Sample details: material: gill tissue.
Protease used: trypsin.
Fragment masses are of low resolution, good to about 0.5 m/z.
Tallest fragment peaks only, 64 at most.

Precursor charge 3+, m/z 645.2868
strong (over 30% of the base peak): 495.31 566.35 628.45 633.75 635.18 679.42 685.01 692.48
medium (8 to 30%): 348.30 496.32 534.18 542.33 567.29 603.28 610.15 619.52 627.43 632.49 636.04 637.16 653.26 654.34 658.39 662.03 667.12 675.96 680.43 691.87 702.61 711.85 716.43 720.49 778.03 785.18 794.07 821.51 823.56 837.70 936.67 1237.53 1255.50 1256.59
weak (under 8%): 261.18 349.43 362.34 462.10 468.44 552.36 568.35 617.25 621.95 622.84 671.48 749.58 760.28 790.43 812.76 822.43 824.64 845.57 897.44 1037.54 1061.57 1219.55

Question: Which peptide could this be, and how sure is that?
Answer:
#1 EYSGDTPFDNEIAFSNK - high, 99%

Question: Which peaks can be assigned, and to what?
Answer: 261.18: y2; 348.30: y3; 495.31: y4; 496.32: y4 M+1; 534.18: b5-H2O; 552.36: b5; 566.35: y5; 567.29: y5 M+1; 619.52: b11-H2O^2; 628.45: b11^2; 632.49: y11-H2O^2; 635.18: b6-H2O; 653.26: b6; 654.34: b6 M+1; 675.96: b12-H2O^2; 679.42: y6; 680.43: y6 M+1; 685.01: b12^2; 691.87: y12^2; 720.49: b13^2; 749.58: y13^2; 778.03: y14^2; 790.43: y7-H2O; 794.07: b14^2; 821.51: y15^2; 837.70: b15^2; 897.44: b8; 1037.54: y9; 1237.53: b11-H2O; 1255.50: b11; 1256.59: b11 M+1

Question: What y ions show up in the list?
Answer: y2, y3, y4, y5, y6, y9, y12, y13, y14 and y15.

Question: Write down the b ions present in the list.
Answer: b5, b6, b8, b11, b12, b13, b14 and b15.

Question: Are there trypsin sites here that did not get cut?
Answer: No, none.

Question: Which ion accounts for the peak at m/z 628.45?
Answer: Assignment for m/z 628.45: b11^2, i.e. the first 11 residues (EYSGDTPFDNE), charge 2+.